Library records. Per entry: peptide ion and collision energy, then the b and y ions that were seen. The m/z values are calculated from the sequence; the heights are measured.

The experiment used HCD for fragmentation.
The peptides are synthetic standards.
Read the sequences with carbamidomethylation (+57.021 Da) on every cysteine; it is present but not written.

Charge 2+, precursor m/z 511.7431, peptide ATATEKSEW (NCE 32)
173.092, 100 b2
205.097, 51 y1
334.140, 2 y2
345.177, 17 b4
390.182, 7 y6(2+)
421.172, 4 y3
474.219, 13 b5
476.225, 2 y8(2+)
549.267, 46 y4
678.309, 48 y5
689.346, 6 b7
779.357, 84 y6
818.389, 17 b8
850.394, 91 y7
951.442, 6 y8

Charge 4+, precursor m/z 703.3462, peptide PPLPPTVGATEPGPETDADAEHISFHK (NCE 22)
147.113, 1 y1
308.197, 2 b3
532.914, 3 y14(3+)
551.922, 1 y15(3+)
584.273, 64 y16(3+)
603.350, 3 b6
627.287, 1 y17(3+)
685.820, 1 y12(2+)
702.419, 6 b7
759.440, 5 b8
798.868, 6 y14(2+)
827.379, 7 y15(2+)
830.477, 9 b9
875.905, 100 y16(2+)
940.427, 3 y17(2+)
990.950, 3 y18(2+)
1026.469, 1 y19(2+)
1054.980, 1 y20(2+)
1060.567, 25 b11

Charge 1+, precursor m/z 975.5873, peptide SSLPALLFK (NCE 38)
147.113, 50 y1
175.071, 12 b2
288.155, 27 b3
294.181, 100 y2
385.208, 30 b4
407.265, 52 y3
456.245, 60 b5
520.349, 31 y4
569.329, 19 b6
591.386, 7 y5
688.439, 38 y6

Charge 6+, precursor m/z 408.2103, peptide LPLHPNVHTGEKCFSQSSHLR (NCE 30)
175.119, 43 y1
211.144, 23 b2
213.135, 28 y3(2+)
256.651, 14 y4(2+)
288.203, 44 y2
300.167, 6 y5(2+)
321.167, 5 y8(3+)
399.212, 6 b11(3+)
407.712, 34 y7(2+)
425.262, 44 y3
481.246, 20 y8(2+)
512.294, 50 y4
558.599, 7 y14(3+)
561.261, 6 y9(2+)
599.326, 100 y5
625.309, 7 y10(2+)
661.987, 13 y17(3+)
718.341, 8 y12(2+)
727.385, 35 y6
768.865, 8 y13(2+)
814.417, 56 y7
837.394, 6 y14(2+)
961.485, 17 y8
1121.516, 8 y9

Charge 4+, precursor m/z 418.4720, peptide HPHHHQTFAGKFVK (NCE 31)
147.113, 70 y1
197.128, 7 y3(2+)
235.119, 100 b2
246.181, 27 y2
323.651, 7 b5(2+)
372.178, 17 b3
387.681, 9 b6(2+)
388.217, 17 y10(3+)
393.250, 34 y3
438.205, 29 b7(2+)
509.237, 19 b4
511.941, 19 y13(3+)
547.257, 8 b9(2+)
578.366, 26 y5
581.822, 7 y10(2+)
646.296, 7 b5
649.403, 31 y6
796.472, 8 y7
897.519, 5 y8
1025.578, 6 y9

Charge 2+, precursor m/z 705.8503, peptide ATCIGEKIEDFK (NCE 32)
147.113, 32 y1
173.092, 14 b2
294.181, 100 y2
333.123, 36 b3
409.208, 16 y3
446.207, 4 b4
483.251, 3 y8(2+)
503.228, 2 b5
538.251, 17 y4
539.793, 5 y9(2+)
619.808, 44 y10(2+)
632.271, 6 b6
651.335, 16 y5
670.332, 22 y11(2+)
760.366, 3 b7
779.430, 16 y6
873.450, 9 b8
908.472, 9 y7
965.494, 84 y8
1002.492, 8 b9
1078.578, 27 y9
1117.519, 33 b10
1238.609, 15 y10
1264.588, 3 b11

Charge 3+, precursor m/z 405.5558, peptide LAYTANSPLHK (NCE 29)
147.113, 100 y1
185.128, 65 b2
284.172, 23 y2
383.714, 30 y7(2+)
434.238, 51 y8(2+)
449.239, 15 b4
494.309, 46 y4
515.769, 46 y9(2+)
520.277, 25 b5
551.288, 36 y10(2+)
581.341, 35 y5
634.320, 14 b6
695.383, 58 y6
766.421, 96 y7
867.468, 58 y8